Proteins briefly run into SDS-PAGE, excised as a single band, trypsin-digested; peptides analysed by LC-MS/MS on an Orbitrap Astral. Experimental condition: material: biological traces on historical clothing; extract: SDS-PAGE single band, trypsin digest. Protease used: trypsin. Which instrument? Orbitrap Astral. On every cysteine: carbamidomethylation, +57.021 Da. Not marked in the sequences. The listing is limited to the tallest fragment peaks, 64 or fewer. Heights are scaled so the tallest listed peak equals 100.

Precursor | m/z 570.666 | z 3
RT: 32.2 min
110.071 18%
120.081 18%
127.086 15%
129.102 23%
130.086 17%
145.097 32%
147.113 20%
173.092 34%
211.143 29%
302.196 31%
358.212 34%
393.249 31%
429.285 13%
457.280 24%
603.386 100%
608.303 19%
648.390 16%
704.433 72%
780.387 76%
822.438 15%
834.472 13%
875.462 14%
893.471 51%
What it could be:
  ATLEHLDLLTPLFVK, probability 50%
  ATLEHLDLITPLFVK, probability 50%
Mass alone cannot separate the I and L versions.
Precursor neutral mass: 1708.976 Da
Explained peaks for the first candidate: 147.113 is y1+ | 393.249 is y3+ | 603.386 is y5+ | 302.196 is y5++ | 704.433 is y6+ | 648.390 is y11++ | 173.092 is b2+ | 780.387 is b7+ | 893.471 is b8+ | 129.102 is y1-H2O+ | 130.086 is y1-NH3+ | 875.462 is b8-H2O+ | 145.097 is a2+ | 211.143 is internal PL | 358.212 is internal PLF | 457.280 is internal PLFV | 110.071 is H immonium | 120.081 is F immonium